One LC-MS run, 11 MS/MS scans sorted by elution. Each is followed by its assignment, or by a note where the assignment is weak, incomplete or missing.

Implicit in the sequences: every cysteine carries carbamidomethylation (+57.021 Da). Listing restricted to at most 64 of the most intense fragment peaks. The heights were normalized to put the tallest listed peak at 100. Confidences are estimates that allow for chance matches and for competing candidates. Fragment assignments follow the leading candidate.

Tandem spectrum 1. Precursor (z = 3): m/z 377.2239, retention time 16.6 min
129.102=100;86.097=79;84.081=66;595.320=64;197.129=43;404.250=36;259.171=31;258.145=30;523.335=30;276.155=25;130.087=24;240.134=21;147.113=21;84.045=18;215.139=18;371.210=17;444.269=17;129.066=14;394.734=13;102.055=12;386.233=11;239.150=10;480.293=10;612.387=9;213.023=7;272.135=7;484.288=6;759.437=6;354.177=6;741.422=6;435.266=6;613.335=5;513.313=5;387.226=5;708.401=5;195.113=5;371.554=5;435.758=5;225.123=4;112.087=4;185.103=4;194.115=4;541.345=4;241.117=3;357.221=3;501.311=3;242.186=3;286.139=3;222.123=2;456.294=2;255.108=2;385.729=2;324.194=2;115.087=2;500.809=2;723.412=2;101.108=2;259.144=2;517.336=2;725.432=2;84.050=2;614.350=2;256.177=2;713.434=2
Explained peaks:
147.113 → y1 +K
276.155 → y2 +E
404.250 → y3 +K
517.336 → y4 +I
259.171 → y4²⁺
394.734 → y6²⁺ +RD
444.269 → y7²⁺ +V
500.809 → y8²⁺ +I
613.335 → b5
129.102 → y1-H2O
130.087 → y1-NH3
258.145 → y2-H2O
387.226 → y3-NH3
194.115 → y3-NH3²⁺
614.350 → y5-H2O
385.729 → y6-H2O²⁺
435.266 → y7-H2O²⁺
435.758 → y7-NH3²⁺
225.123 → b2-H2O
324.194 → b3-H2O
480.293 → b4-H2O
595.320 → b5-H2O
708.401 → b6-H2O
102.055 → a1
215.139 → a2
242.186 → int. IK
256.177 → int. VR
272.135 → int. RD
484.288 → int. IVRD
513.313 → int. RDIK
84.045 → immonium E-H2O
84.081 → immonium K-NH3
86.097 → immonium L/I
101.108 → immonium K
112.087 → immonium R-NH3
Potential peptides: {"EIVRDIKEK": "90%"}
Precursor error: -0.4 ppm

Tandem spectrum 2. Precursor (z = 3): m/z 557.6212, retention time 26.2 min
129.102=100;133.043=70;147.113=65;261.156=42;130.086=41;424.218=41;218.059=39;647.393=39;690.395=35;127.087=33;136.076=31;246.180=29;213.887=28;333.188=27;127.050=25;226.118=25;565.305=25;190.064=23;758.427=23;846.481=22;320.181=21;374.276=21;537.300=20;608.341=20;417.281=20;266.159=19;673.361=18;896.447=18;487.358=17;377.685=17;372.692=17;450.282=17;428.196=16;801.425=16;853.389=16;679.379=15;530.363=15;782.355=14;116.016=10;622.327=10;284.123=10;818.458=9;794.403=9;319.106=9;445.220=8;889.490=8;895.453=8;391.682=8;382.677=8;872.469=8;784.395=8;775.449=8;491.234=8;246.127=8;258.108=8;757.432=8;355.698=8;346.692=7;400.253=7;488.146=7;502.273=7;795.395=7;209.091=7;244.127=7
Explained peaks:
147.113 → y1 +K
246.180 → y2 +V
417.281 → y3 +K(+43.01)
530.363 → y4 +L
690.395 → y5 +C
818.458 → y6 +Q
889.490 → y7 +A
266.159 → b2 +HK
450.282 → b4 +LA
565.305 → b5 +D
622.327 → b6 +G
782.355 → b7 +C
391.682 → b7²⁺
853.389 → b8 +A
491.234 → b9²⁺ +Q
129.102 → y1-H2O
130.086 → y1-NH3
400.253 → y3-NH3
673.361 → y5-NH3
801.425 → y6-NH3
872.469 → y7-NH3
382.677 → b7-H2O²⁺
445.220 → int. CLK(+43.01)
133.043 → immonium C(cam)
Potential peptides: {"HKLADGCAQCLK(+43.01)VK": "90%"}
Precursor error: +1.5 ppm

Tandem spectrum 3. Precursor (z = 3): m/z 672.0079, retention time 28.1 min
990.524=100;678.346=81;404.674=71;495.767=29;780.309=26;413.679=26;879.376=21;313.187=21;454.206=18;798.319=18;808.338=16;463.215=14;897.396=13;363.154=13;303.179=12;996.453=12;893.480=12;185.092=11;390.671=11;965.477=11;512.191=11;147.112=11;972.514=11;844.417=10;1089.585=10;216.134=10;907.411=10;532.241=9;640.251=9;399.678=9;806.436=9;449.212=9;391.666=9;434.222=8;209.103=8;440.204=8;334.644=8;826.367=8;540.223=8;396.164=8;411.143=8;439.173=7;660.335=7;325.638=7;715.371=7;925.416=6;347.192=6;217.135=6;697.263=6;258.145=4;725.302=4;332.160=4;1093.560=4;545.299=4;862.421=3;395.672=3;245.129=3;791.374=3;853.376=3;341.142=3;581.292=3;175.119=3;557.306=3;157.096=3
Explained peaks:
147.112 → y1 +K
347.192 → y3 +AE
434.222 → y4 +S
581.292 → y5 +F
678.346 → y6 +P
806.436 → y7 +K
893.480 → y8 +S
990.524 → y9 +P
495.767 → y9²⁺
1089.585 → y10 +V
545.299 → y10²⁺
439.173 → b4
540.223 → b5 +T
334.644 → b6²⁺ +Q
725.302 → b7 +G
363.154 → b7²⁺
413.679 → b8²⁺ +T
925.416 → b9 +V
463.215 → b9²⁺
258.145 → y2-H2O
209.103 → y4-NH3²⁺
660.335 → y6-H2O
972.514 → y9-H2O
325.638 → b6-H2O²⁺
808.338 → b8-H2O
404.674 → b8-H2O²⁺
907.411 → b9-H2O
454.206 → b9-H2O²⁺
157.096 → int. PS-CO
185.092 → int. PS
216.134 → int. SK
217.135 → int. PF-CO
245.129 → int. PF
313.187 → int. PSK
332.160 → int. PFS
532.241 → int. PFSAE
557.306 → int. PSKPF
Potential peptides: {"M(+15.99)AT(-18.01)HTQGTVVPSKPFSAEK": "50%", "M(+15.99)ATHT(-18.01)QGTVVPSKPFSAEK": "35%", "something else": "15%"}
Localization is not certain.

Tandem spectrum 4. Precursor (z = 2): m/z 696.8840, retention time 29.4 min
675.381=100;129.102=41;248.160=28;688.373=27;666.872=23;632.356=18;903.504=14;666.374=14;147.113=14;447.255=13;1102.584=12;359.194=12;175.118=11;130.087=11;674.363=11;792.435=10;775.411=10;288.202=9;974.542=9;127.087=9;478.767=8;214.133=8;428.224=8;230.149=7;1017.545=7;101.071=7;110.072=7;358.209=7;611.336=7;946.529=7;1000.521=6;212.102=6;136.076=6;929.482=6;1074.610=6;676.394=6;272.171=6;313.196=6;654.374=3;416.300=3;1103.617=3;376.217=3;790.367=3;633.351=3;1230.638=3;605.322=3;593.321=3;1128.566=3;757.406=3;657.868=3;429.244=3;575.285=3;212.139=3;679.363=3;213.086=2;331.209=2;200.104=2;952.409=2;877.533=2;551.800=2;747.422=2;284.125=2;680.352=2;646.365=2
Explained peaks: no ion series assigned
Potential peptides: no reliable match

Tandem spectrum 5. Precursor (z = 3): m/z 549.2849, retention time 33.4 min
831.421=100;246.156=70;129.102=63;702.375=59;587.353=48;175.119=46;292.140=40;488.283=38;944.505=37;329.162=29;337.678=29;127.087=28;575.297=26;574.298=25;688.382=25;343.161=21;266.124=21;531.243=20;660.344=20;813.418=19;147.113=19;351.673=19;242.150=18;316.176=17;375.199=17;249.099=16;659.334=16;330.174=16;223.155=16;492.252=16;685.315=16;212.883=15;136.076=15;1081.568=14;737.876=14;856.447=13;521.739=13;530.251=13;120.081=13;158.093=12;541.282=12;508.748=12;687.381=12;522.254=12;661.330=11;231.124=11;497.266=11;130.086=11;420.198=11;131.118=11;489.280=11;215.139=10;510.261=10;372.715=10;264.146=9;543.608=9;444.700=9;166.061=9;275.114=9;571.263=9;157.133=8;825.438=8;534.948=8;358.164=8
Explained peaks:
175.119 → y1 +R
246.156 → y2 +A
375.199 → y3 +E
488.283 → y4 +L
587.353 → y5 +V
702.375 → y6 +D
831.421 → y7 +E
944.505 → y8 +I
1081.568 → y9 +H
541.282 → y9²⁺
737.876 → y12²⁺ +HQQ
492.252 → y12³⁺
351.673 → b5²⁺
530.251 → b8²⁺ +IED
158.093 → y1-NH3
813.418 → y7-H2O
660.344 → y11-H2O²⁺
292.140 → b2-NH3
420.198 → b3-NH3
685.315 → b5-NH3
343.161 → b5-NH3²⁺
521.739 → b8-NH3²⁺
543.608 → parent-NH3³⁺
266.124 → int. HQ
358.164 → int. IED
531.243 → int. HQQH
Potential peptides: {"(+43.01)-KHQQHIEDVLEAR": "65%", "K(+43.01)HQQHIEDVLEAR": "20%", "something else": "15%"}
Localization is not certain.

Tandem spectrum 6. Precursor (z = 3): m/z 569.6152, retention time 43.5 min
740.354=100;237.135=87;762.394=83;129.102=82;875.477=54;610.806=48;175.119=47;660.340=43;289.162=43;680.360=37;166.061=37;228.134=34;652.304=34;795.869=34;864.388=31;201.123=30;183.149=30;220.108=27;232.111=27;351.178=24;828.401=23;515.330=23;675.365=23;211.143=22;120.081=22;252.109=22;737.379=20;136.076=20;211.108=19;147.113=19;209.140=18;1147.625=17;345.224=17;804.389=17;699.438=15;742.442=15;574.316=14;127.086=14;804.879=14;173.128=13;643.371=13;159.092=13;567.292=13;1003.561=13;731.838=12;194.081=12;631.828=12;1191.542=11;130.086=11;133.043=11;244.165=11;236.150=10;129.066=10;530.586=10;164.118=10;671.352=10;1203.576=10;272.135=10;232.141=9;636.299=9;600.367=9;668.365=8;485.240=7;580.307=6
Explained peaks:
175.119 → y1 +R
289.162 → y2 +N
652.304 → y5 +SFE
864.388 → y7 +PD
567.292 → y9²⁺ +VR(+14.02)
610.806 → y10²⁺ +S
660.340 → y11²⁺ +V
740.354 → y12²⁺ +C
804.389 → y13²⁺ +Q
228.134 → b2 +VQ
272.135 → y2-NH3
1203.576 → y10-NH3
731.838 → y12-NH3²⁺
795.869 → y13-NH3²⁺
211.108 → b2-NH3
120.081 → immonium F
133.043 → immonium C(cam)
Potential peptides: {"VQCVSVR(+14.02)PDSFENR": "85%", "something else": "15%"}
Precursor error: +1.9 ppm

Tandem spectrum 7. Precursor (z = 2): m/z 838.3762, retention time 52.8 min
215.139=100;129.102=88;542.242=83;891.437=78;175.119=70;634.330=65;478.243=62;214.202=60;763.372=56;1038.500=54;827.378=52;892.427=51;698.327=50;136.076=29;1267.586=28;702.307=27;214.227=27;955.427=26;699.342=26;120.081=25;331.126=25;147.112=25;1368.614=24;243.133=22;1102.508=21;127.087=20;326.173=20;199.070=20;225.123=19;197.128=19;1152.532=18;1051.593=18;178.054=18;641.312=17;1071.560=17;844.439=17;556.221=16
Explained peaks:
175.119 → y1 +R
542.242 → y4 +GYM(+15.99)
641.312 → y5 +V
698.327 → y6 +G
827.378 → y7 +E
955.427 → y8 +Q
1102.508 → y9 +F
243.133 → b2 +EL
478.243 → y4-CH4SO
634.330 → y6-CH4SO
763.372 → y7-CH4SO
891.437 → y8-CH4SO
1038.500 → y9-CH4SO
1368.614 → y12-CH4SO
225.123 → b2-H2O
326.173 → b3-H2O
556.221 → b5-NH3
702.307 → b6-H2O
215.139 → a2
331.126 → int. TDN
120.081 → immonium F
136.076 → immonium Y
Potential peptides: {"ELTDNFQEGVGYM(+15.99)R isolated at M+1": "99%"}

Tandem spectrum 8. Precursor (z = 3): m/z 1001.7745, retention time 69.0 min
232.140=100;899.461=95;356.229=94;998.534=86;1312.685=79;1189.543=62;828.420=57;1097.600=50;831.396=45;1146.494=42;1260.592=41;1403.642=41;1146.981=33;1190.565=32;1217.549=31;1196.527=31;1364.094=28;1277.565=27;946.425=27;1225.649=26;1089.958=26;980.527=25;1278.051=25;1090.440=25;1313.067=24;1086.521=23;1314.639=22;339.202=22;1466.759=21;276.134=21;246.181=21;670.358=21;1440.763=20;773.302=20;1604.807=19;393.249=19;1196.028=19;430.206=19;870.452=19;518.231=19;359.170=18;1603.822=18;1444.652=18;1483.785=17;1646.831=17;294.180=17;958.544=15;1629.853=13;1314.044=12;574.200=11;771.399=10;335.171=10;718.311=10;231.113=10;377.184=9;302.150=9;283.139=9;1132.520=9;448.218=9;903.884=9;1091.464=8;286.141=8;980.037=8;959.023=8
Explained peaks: no ion series assigned
Potential peptides: unidentified

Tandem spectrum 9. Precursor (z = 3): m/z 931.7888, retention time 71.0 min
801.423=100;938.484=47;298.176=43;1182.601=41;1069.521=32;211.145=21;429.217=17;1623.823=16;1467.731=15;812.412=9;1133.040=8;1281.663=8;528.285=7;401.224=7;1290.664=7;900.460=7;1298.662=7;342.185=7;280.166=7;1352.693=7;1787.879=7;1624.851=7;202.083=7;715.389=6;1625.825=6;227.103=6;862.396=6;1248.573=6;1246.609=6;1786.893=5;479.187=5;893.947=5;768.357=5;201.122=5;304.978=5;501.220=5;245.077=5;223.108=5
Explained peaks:
801.423 → y8
938.484 → y9 +H
1069.521 → y10 +M
1182.601 → y11 +L
1281.663 → y12 +V
1352.693 → y13 +A
1467.731 → y14 +D
1623.823 → y16 +GV
812.412 → y16²⁺
1786.893 → y17 +Y
893.947 → y17²⁺
1133.040 → y21²⁺
298.176 → b3 +SPI
429.217 → b4 +M
528.285 → b5 +V
280.166 → b3-H2O
401.224 → a4
202.083 → int. NS
211.145 → int. PI
342.185 → int. PIM
479.187 → int. NSNY
Potential peptides: {"SPIMVNSNYYGVDAVLMHPTTNAAAR isolated at M+1": "90%"}

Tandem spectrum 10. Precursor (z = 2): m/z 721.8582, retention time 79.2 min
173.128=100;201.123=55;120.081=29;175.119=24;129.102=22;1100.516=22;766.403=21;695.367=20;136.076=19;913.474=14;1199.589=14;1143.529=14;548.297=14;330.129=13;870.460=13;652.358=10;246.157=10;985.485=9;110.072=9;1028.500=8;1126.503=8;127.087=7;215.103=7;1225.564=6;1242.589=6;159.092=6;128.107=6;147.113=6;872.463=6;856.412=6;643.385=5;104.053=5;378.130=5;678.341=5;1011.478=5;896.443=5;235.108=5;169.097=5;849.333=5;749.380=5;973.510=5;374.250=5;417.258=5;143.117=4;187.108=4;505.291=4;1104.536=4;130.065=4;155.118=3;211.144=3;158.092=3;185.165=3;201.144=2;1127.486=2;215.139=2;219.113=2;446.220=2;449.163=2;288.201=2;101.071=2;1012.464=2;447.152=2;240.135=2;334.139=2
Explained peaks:
175.119 → y1 +R
246.157 → y2 +A
417.258 → y3 +K(+43.01)
548.297 → y4 +M
695.367 → y5 +F
766.403 → y6 +A
913.474 → y7 +F
1028.500 → y8 +D
1143.529 → y9 +D
1242.589 → y10 +V
678.341 → y11²⁺ +I
201.123 → b2 +SI
158.092 → y1-NH3
749.380 → y6-NH3
896.443 → y7-NH3
1011.478 → y8-NH3
1126.503 → y9-NH3
1225.564 → y10-NH3
173.128 → a2
187.108 → int. VD-CO
215.103 → int. VD
219.113 → int. FA
330.129 → int. VDD
334.139 → int. DFA
378.130 → int. DDF
104.053 → immonium M
120.081 → immonium F
Potential peptides: {"SIVDDFAFMK(+43.01)AR": "90%"}
Precursor error: -0.4 ppm

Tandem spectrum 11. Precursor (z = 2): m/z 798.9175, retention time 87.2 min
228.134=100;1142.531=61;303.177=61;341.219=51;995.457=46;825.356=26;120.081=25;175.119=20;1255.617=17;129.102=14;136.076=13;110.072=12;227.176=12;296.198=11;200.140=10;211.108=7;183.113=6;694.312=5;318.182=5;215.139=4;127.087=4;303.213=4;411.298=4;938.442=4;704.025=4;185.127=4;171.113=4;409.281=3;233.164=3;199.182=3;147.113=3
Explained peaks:
175.119 → y1 +R
303.177 → y2 +Q
694.312 → y5 +FED
825.356 → y6 +M
938.442 → y7 +I
995.457 → y8 +G
1142.531 → y9 +F
1255.617 → y10 +L
228.134 → b2 +LN
341.219 → b3 +L
211.108 → b2-NH3
200.140 → a2
171.113 → int. GI
199.182 → int. LL-CO
227.176 → int. LL
318.182 → int. LFG
120.081 → immonium F
Potential peptides: {"LNLLFGIMFEDQR isolated at M+1": "99%"}

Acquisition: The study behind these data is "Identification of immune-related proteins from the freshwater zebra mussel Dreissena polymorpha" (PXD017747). Organism: Dreissena polymorpha. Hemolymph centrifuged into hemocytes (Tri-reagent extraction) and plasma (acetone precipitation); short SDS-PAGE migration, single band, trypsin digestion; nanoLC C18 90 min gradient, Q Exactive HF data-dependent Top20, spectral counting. The peptides come from proteins digested with trypsin. Data acquired on Q Exactive HF.